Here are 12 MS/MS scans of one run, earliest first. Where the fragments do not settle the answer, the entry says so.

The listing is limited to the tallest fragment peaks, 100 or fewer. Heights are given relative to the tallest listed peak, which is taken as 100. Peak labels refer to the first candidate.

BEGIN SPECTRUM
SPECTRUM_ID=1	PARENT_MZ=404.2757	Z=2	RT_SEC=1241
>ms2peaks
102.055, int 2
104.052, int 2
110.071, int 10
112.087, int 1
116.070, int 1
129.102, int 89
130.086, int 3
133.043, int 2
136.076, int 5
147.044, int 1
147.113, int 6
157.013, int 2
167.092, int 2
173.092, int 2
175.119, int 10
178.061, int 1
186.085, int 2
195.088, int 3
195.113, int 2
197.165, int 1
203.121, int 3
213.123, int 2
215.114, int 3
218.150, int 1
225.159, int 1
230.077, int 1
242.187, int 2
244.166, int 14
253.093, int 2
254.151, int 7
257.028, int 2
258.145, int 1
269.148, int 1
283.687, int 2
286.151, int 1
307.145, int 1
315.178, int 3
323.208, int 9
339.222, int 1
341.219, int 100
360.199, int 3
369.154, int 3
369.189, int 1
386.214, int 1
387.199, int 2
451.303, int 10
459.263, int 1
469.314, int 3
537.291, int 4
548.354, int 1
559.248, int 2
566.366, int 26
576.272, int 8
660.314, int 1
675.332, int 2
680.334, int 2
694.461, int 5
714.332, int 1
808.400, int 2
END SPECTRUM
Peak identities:
y1 147.113
y2 244.166
y3 341.219
y4 469.314
y5 566.366
y5++ 283.687
y6 694.461
b2 242.187
y1-H2O 129.102
y1-NH3 130.086
y3-H2O 323.208
y4-H2O 451.303
y6-NH3++ 339.222
b2-NH3 225.159
internal PP 195.113
Shortlist:
  IKPKPPK	0.98

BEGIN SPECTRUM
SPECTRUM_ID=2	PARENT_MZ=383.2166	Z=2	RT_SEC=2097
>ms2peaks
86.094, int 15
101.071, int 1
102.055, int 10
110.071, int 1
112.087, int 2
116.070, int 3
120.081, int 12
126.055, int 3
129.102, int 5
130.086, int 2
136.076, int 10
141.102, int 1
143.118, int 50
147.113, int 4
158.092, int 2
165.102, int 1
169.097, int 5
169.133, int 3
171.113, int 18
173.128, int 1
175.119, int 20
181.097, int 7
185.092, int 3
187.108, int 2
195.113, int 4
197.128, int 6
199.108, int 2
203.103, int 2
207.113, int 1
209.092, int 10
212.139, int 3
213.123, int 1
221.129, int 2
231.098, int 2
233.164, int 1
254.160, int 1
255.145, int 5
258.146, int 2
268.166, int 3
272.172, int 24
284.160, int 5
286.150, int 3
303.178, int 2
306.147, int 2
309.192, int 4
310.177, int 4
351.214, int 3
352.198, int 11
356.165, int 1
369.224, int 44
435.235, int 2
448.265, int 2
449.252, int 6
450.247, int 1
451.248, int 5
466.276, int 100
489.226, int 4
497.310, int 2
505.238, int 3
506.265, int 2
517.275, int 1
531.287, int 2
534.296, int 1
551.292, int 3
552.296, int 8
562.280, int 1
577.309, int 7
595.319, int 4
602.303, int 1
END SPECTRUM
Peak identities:
y1 175.119
y2 272.172
y3 369.224
y4 466.276
y5 595.319
b2 171.113
y1-NH3 158.092
y2-H2O 254.160
y2-NH3 255.145
y3-H2O 351.214
y3-NH3 352.198
y4-H2O 448.265
y4-NH3 449.252
y5-H2O 577.309
a2 143.118
internal PP 195.113
imm E 102.055
imm R-NH3 112.087
Shortlist:
  GLEPPPR	0.90

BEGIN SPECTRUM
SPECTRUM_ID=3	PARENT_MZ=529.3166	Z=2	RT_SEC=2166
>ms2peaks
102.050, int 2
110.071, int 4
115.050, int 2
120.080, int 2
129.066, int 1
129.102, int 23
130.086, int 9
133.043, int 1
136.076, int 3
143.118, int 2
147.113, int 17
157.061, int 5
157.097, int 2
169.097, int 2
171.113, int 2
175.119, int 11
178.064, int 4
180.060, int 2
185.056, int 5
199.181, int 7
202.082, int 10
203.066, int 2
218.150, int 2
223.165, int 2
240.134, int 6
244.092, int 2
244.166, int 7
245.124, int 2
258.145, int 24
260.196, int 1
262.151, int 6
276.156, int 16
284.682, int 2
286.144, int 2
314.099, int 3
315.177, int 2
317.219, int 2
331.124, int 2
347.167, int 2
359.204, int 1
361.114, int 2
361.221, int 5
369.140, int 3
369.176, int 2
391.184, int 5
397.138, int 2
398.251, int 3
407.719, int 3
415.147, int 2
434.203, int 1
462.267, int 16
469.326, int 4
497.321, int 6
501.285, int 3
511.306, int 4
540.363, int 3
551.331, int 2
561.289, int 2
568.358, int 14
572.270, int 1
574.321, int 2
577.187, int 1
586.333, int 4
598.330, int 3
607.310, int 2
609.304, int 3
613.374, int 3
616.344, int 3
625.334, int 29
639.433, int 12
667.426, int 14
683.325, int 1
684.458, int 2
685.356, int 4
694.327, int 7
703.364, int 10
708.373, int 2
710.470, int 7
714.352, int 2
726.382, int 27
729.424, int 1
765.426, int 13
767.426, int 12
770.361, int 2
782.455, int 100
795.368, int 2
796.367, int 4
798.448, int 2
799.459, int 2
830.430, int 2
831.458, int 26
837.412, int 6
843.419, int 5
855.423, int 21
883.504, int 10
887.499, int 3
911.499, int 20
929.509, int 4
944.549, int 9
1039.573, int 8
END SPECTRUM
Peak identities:
y1 147.113
y2 260.196
y5 574.321
y6 703.364
y7 831.458
y8 944.549
b7 798.448
y1-H2O 129.102
y1-NH3 130.086
y6-H2O 685.356
y7-NH3++ 407.719
a2 199.181
Shortlist:
  LLKENEALK	0.90
Probably mixed in: SNETYTVSR (2+, m/z 528.75): y1 175.119, b2 202.082, y2 262.151, b3 331.124, y3 361.221, y4 462.267, y5 625.334, y6 726.382, y7 855.423

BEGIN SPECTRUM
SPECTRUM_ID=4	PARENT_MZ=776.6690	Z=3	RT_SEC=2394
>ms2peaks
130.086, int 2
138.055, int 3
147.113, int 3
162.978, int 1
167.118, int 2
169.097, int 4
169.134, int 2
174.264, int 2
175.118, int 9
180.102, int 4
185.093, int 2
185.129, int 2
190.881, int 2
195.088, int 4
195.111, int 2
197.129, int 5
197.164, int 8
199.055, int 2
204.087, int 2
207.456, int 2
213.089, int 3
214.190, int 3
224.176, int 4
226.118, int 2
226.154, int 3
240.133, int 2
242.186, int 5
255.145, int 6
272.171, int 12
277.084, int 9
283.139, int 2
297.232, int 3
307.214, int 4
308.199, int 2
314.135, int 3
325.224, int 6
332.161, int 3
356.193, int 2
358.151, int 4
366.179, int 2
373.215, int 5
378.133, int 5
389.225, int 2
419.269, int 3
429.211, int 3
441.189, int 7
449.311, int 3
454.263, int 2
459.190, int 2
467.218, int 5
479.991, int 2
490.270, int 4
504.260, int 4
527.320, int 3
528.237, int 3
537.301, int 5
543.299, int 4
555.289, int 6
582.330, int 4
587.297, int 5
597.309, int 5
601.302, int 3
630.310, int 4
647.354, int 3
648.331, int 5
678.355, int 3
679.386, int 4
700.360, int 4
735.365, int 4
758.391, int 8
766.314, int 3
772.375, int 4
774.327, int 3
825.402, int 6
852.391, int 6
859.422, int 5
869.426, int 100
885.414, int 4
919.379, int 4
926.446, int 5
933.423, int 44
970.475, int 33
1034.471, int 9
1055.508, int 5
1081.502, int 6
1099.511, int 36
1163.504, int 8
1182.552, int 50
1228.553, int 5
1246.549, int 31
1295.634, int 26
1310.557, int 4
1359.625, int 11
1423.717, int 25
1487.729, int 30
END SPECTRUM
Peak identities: no ion series assigned
Shortlist: unassigned
Seems to contain ions of: KLM[Oxidation]ETPANM[Oxidation]MTPR (2+, m/z 776.37): y1 175.118, b2 242.186, y2 272.171, b3 389.225, y4 504.260, y8 933.423, y9 1034.471, y11 1310.557

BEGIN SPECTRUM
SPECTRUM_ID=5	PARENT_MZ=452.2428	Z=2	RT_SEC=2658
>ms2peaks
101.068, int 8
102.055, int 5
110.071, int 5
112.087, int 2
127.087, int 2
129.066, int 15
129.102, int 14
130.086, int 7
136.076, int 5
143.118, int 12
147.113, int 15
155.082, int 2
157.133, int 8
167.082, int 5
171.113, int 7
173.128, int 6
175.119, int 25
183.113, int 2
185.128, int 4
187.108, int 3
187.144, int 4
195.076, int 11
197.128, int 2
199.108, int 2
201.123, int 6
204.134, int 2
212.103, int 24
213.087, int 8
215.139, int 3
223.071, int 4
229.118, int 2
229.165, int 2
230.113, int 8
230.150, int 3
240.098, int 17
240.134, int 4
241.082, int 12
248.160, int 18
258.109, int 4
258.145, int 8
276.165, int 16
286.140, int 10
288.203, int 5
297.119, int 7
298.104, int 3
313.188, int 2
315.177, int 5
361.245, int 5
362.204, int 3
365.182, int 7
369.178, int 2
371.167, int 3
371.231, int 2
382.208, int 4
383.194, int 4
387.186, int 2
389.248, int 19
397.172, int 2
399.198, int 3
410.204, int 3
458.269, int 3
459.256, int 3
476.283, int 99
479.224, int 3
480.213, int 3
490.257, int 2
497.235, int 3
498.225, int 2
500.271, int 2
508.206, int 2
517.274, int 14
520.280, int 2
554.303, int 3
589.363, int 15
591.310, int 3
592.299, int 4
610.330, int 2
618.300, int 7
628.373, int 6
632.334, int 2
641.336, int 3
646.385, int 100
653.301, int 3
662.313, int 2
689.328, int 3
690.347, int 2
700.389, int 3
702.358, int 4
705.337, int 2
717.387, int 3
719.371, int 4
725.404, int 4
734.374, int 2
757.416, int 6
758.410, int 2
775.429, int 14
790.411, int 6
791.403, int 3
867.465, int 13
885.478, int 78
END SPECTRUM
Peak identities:
y1 147.113
y2 248.160
y3 361.245
y5 589.363
y6 646.385
b2 258.109
y1-H2O 129.102
y1-NH3 130.086
y2-H2O 230.150
y4-H2O 458.269
y6-H2O 628.373
y6-NH3++ 315.177
y7-NH3 757.416
b2-H2O 240.098
b2-NH3 241.082
b3-H2O 297.119
b3-NH3 298.104
b4-H2O 410.204
a1 102.055
a2 230.113
internal GLD 286.140
Shortlist:
  EQGLDITK	0.80
  another sequence or form	0.20

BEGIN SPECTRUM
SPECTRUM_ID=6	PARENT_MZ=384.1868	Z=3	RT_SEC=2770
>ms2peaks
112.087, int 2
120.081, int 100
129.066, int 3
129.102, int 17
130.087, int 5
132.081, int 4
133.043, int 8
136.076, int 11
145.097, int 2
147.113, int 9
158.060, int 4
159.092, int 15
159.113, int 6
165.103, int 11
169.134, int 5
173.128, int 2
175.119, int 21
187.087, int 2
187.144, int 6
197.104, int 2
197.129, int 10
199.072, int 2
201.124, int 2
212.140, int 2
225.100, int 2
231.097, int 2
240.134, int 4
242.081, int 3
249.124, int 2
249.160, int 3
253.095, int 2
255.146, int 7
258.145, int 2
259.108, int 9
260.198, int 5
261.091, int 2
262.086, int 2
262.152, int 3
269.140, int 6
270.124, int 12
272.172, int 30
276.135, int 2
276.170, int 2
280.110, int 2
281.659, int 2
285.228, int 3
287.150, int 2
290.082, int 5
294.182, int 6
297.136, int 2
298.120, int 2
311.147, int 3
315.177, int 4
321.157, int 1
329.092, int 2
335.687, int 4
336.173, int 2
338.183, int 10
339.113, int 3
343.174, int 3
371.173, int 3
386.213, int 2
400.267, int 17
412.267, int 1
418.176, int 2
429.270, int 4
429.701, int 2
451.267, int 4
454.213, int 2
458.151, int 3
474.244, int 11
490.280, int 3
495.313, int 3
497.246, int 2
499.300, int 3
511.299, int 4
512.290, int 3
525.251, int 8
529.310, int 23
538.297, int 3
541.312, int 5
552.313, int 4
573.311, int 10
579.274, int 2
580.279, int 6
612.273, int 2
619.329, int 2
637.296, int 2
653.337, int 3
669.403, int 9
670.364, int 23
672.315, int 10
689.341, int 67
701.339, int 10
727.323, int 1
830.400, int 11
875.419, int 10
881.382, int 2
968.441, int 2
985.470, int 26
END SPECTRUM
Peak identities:
y1 175.119
y2 272.172
y3 400.267
y4 529.310
y5 689.341
y6 875.419
b2 276.135
y2-NH3 255.146
y4-H2O 511.299
y5-NH3 672.315
y6-NH3++ 429.701
y7-H2O 985.470
b2-NH3 259.108
internal EK-H2O 240.134
internal EK 258.145
internal C[Carbamidomethyl]E-CO 262.086
internal C[Carbamidomethyl]E 290.082
internal C[Carbamidomethyl]EK 418.176
imm R-NH3 112.087
imm F 120.081
imm C(cam) 133.043
imm W 159.092
Shortlist:
  FQWC[Carbamidomethyl]EKPR	0.98

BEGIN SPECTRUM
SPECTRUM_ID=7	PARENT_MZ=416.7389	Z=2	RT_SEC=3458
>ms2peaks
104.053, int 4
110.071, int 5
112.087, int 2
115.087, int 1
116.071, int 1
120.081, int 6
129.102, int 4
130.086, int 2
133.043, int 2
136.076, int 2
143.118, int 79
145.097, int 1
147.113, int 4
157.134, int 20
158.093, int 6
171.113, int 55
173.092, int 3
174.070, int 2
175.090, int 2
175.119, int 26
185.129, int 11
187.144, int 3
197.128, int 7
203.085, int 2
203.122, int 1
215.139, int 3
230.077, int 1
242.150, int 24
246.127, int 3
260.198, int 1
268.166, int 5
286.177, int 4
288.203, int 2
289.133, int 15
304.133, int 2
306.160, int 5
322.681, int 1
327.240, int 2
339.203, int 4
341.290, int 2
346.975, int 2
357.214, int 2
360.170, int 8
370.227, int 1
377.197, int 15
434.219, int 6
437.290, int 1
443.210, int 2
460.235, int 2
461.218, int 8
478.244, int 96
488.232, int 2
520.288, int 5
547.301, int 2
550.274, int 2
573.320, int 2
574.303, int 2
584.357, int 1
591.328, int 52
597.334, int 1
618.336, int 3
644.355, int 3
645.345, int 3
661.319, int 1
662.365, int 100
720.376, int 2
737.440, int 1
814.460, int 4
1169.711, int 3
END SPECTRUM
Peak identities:
y1 175.119
y2 306.160
y3 377.197
y4 478.244
y5 591.328
y6 662.365
b2 171.113
b3 242.150
y1-NH3 158.093
y2-NH3 289.133
y3-NH3 360.170
y4-H2O 460.235
y4-NH3 461.218
y5-H2O 573.320
y5-NH3 574.303
y6-H2O 644.355
y6-NH3 645.345
y6-H2O++ 322.681
a2 143.118
internal TA-CO 145.097
internal LA-CO 157.134
internal TA 173.092
internal AM-CO 175.090
internal LA 185.129
internal IT-CO 187.144
internal IT-H2O 197.128
internal AM 203.085
internal IT 215.139
internal AIT-H2O 268.166
internal AIT 286.177
internal TAM 304.133
internal AITA 357.214
imm M 104.053
imm R-NH3 112.087
Shortlist:
  GLAITAMR	0.98

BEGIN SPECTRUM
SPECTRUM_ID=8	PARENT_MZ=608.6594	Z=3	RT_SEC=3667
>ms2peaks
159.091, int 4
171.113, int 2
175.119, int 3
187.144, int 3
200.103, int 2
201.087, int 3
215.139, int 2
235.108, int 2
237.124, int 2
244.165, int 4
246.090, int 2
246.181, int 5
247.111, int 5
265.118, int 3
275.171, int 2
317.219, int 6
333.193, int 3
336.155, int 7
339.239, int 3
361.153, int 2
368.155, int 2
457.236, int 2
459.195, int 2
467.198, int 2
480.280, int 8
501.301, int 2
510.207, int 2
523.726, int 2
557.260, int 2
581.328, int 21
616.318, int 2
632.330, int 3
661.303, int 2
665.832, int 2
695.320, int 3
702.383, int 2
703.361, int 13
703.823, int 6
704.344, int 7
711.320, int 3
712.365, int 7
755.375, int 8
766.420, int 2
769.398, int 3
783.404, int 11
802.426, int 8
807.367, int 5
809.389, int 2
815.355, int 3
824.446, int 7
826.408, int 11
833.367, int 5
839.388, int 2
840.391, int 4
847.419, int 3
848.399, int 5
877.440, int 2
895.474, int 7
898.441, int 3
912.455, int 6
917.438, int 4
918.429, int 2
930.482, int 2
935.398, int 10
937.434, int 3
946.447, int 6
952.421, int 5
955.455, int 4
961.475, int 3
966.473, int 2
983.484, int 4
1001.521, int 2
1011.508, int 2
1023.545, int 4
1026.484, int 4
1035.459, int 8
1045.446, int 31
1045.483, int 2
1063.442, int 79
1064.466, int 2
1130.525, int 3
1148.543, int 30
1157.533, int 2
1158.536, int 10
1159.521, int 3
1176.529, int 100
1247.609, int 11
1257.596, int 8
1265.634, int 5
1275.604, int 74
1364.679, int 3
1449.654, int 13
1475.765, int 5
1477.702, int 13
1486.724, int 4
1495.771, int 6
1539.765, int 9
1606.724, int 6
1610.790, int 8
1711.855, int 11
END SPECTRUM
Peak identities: no ion series assigned
Shortlist: unidentified

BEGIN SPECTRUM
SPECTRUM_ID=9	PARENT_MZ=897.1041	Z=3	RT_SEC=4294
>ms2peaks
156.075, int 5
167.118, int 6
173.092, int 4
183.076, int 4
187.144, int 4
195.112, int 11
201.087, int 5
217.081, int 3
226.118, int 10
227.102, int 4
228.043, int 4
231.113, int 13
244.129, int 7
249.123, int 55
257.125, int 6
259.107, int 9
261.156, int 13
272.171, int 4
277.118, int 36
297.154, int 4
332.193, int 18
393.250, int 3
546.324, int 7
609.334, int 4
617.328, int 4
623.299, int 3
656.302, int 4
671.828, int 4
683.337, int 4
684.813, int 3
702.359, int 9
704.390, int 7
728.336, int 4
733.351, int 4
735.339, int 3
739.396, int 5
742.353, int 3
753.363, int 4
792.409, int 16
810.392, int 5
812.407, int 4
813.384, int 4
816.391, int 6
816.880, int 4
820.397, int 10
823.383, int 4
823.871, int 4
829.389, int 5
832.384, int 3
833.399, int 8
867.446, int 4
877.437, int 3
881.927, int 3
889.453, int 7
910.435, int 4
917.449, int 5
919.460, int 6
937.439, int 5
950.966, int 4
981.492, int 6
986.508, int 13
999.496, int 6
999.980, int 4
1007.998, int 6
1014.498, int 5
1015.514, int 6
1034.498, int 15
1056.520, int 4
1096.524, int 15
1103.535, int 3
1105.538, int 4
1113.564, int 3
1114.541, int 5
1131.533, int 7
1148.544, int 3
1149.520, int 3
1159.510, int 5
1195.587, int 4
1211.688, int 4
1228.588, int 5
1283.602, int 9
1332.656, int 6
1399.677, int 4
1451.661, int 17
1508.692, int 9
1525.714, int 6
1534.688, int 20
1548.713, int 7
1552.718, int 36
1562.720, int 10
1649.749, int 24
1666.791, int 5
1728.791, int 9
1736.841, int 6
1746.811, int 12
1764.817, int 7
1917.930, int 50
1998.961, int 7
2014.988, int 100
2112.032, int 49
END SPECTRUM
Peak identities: no ion series assigned
Shortlist: unidentified

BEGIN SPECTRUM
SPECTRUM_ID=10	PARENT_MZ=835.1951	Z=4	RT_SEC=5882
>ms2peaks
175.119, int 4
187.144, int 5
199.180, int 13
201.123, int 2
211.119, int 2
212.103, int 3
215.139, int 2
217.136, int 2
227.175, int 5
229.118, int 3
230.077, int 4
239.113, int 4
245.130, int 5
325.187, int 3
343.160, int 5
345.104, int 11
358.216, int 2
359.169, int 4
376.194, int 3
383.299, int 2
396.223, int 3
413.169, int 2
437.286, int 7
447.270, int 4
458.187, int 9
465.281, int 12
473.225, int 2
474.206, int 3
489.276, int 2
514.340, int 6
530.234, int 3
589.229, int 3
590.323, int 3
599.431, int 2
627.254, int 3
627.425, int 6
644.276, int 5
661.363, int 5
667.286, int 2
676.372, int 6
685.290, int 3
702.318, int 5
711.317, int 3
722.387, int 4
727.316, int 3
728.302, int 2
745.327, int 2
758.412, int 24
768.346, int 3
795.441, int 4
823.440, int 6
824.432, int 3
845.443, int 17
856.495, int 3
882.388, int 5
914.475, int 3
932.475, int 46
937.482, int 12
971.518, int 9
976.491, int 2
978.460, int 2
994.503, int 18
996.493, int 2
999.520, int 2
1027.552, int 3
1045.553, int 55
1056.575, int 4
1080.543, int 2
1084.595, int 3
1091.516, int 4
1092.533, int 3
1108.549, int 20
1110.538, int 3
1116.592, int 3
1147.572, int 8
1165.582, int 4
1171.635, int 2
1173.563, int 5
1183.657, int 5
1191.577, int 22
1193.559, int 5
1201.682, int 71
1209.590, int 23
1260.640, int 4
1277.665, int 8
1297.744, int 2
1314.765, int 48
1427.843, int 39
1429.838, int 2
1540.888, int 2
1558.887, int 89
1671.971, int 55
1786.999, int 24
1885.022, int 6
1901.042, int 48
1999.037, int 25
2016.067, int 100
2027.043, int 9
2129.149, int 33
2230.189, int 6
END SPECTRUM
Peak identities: no ion series assigned
Shortlist: no confident match

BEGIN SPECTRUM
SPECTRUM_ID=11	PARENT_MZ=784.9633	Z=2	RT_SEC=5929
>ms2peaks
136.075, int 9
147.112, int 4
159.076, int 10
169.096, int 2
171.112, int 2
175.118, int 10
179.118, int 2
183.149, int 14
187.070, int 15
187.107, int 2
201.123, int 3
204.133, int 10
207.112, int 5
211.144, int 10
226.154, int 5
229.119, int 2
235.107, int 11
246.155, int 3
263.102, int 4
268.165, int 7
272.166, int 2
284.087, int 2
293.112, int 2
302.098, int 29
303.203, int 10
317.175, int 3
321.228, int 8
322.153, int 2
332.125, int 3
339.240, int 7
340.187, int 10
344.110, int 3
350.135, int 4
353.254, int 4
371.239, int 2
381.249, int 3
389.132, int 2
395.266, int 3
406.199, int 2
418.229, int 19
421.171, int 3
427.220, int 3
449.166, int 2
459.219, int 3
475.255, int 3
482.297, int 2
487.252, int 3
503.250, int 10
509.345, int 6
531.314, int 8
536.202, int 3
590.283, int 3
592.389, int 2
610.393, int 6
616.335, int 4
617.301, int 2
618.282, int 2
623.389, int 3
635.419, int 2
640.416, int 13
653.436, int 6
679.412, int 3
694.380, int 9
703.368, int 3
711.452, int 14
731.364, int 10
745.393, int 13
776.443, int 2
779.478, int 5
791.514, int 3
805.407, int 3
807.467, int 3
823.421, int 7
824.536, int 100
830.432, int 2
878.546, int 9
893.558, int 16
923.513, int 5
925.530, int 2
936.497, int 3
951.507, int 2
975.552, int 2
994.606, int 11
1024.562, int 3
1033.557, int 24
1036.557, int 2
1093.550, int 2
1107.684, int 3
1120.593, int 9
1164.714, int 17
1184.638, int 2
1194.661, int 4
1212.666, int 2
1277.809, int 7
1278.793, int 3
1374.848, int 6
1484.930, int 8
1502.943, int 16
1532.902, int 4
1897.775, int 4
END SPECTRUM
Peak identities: no ion series assigned
Shortlist: not identified
Seems to contain ions of: DADFSPIEYLDVGK (2+, m/z 784.88): y1 147.112, b2 187.070, y2 204.133, b3 302.098, y3 303.203, y4 418.229, b4 449.166, y5 531.314, b5 536.202, y6 694.380, y7 823.421, y9 1033.557, y10 1120.593

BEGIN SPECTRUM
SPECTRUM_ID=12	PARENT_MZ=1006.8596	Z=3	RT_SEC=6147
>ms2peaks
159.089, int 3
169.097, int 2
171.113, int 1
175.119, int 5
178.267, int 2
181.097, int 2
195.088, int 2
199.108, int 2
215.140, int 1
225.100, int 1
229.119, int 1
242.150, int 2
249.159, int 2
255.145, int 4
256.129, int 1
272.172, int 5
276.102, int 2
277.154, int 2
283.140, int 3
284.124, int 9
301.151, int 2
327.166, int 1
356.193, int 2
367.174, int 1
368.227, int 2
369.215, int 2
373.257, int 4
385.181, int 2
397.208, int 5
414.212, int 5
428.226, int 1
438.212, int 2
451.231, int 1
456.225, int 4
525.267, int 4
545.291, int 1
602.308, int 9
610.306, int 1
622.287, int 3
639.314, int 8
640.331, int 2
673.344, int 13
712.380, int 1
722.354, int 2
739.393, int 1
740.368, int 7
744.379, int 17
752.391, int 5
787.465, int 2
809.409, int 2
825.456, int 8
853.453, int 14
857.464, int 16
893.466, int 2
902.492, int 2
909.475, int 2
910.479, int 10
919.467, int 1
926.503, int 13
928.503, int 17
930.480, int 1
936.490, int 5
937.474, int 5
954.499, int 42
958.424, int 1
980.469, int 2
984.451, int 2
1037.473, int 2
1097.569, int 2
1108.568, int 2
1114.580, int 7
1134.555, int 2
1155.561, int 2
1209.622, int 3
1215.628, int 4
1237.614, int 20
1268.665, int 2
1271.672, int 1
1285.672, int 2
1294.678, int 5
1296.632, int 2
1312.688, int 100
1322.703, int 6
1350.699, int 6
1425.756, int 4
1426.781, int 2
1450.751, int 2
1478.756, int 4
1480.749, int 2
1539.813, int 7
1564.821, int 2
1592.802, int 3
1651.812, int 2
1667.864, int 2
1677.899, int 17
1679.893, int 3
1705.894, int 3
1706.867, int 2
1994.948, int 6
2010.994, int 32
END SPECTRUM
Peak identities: no ion series assigned
Shortlist: no reliable match

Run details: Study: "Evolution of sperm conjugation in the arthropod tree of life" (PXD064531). Conditions of this sample: organism: Cuerna striata; material: spermatostyles (pooled from several males); extract: SDS-PAGE gel slice, in-gel tryptic digest; fraction: gel slice 2. The peptides come from proteins digested with trypsin. These spectra were measured on Orbitrap Fusion Lumos.